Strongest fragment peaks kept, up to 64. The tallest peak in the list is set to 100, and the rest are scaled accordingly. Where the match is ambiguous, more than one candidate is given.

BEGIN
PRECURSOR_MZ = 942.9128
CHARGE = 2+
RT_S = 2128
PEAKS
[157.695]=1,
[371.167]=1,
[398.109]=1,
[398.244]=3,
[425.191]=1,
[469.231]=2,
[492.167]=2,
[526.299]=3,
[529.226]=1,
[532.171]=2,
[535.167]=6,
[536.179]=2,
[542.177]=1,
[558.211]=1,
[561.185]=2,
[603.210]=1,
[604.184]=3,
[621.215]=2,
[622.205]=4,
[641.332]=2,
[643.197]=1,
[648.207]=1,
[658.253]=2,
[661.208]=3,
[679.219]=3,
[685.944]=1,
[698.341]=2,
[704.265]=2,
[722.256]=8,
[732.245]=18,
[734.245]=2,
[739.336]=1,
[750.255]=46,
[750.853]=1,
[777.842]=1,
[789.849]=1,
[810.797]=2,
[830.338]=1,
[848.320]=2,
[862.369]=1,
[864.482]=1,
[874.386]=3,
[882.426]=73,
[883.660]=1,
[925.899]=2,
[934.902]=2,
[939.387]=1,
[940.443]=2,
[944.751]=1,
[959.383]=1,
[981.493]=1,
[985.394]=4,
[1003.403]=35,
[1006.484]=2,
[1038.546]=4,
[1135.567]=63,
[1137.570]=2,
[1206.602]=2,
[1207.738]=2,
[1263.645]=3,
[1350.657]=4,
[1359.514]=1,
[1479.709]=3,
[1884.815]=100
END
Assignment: M(+15.99)EEESGAPGVPSGN(+0.98)GAPGPK
P(correct): 0.98
Lower-ranked matches: none close
Modified residues: oxidation on M1 and deamidation on N14; Source protein: Heterogeneous nuclear ribonucleoprotein M (HNRNPM, P52272); Observed mass: 1883.811 Da; Order taken from the database: M1-E3, P8-G9, P11-S12, G13-N14, G15-K20
Peaks accounted for:
m/z 526.299: y6
m/z 698.341: y8 +GN(+0.98)
m/z 882.426: y10 +PS
m/z 981.493: y11 +V
m/z 1135.567: y13 +PG
m/z 1206.602: y14 +A
m/z 1350.657: y16 +SG
m/z 1479.709: y17 +E
m/z 535.167: b4
m/z 622.205: b5 +S
m/z 679.219: b6 +G
m/z 750.255: b7 +A
m/z 1003.403: b10 +PGV
m/z 1359.514: b14
m/z 604.184: b5-H2O
m/z 661.208: b6-H2O
m/z 732.245: b7-H2O
m/z 985.394: b10-H2O
m/z 1884.815: prec

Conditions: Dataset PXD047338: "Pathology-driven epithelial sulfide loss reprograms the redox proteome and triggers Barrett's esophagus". The sample analysed here came from Homo sapiens. Experimental condition: material: esophageal biopsy. Protease used: trypsin. Run on timsTOF Pro 2.